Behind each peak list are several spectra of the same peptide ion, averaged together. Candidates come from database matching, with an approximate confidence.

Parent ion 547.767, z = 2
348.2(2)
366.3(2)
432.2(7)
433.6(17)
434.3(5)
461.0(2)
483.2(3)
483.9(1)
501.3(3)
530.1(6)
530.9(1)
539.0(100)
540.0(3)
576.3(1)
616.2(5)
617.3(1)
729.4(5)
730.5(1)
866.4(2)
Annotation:
y3 +YYR 501.3
y4 +D 616.2
y6++ +HL 433.6
b3-H2O 348.2
b5-H2O 576.3
p-H2O++ 539.0
y4 iso1 617.3
Ranked matches: {"EVHLDYYR": "almost certain, 99%"}
Modified residues: none
Calculated mass: 1093.5193 Da
Explained intensity: 77%
Bonds covered: 3 of 7
Protein's organism: Escherichia coli
Order taken from the database: E1-V2, H3-L4, Y6-R8

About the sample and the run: In terms of species, the sample is from Escherichia coli. The spectra were recorded with CID fragmentation. Fragment masses are of low resolution, good to about 0.5 m/z.